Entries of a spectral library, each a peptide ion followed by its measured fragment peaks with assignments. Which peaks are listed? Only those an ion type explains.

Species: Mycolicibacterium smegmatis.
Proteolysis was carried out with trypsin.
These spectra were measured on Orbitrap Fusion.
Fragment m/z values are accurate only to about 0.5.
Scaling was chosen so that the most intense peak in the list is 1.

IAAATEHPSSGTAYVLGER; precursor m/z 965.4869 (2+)
175.16 <0.133> y1; 185.07 <0.113> b2; 256.15 <0.109> b3; 299.17 <0.036> a4; 327.23 <0.040> b4; 361.18 <0.071> y3; 410.24 <0.057> b5-H2O; 474.24 <0.063> y4; 539.34 <0.112> b6-H2O; 557.29 <0.079> b6;
573.31 <0.040> y5; 618.92 <0.061> y12^2+; 666.42 <0.186> a7; 678.52 <0.156> y13-H2O^2+; 687.52 <0.135> y13^2+; 694.39 <0.218> b7; 695.37 <0.041> b7 isotope; 752.06 <0.038> y14^2+; 802.39 <0.067> y15^2+; 807.47 <0.059> y7;
873.60 <0.077> y17^2+; 956.51 <0.096> parent-H2O^2+; 1052.55 <0.083> y10; 1139.61 <0.145> y11; 1140.57 <0.040> y11 isotope; 1194.58 <0.036> b13; 1218.67 <0.067> y12-H2O; 1236.72 <1.000> y12; 1237.68 <0.477> y12 isotope; 1373.72 <0.140> y13;
1374.69 <0.041> y13 isotope
How sure: firm

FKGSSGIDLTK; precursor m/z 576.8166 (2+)
129.11 <1.000> y1-H2O; 147.06 <0.111> y1; 231.13 <0.041> y2-NH3; 248.22 <0.126> y2 or a2; 259.07 <0.027> b2-NH3; 276.11 <0.107> b2; 333.19 <0.032> b3; 361.23 <0.106> y3; 458.27 <0.029> y4-H2O; 476.24 <0.084> y4;
489.23 <0.039> b5-H2O; 503.37 <0.174> y10^2+; 589.39 <0.038> y5; 733.49 <0.047> y7; 792.48 <0.029> b8; 802.47 <0.022> y8-H2O; 820.44 <0.057> y8; 859.37 <0.091> y9-H2O; 877.47 <0.553> y9; 878.44 <0.113> y9 isotope
How sure: firm

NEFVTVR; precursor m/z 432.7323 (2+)
120.21 <0.265> imm(F); 157.08 <0.356> y1-H2O; 175.14 <1.000> y1; 216.12 <0.479> a2; 226.05 <0.223> b2-H2O; 244.08 <0.278> b2; 311.22 <0.225> y5^2+; 373.15 <0.235> b3-H2O; 375.24 <0.701> y3; 474.28 <0.818> y4;
621.46 <0.831> y5; 622.30 <0.135> y5 isotope
How sure: good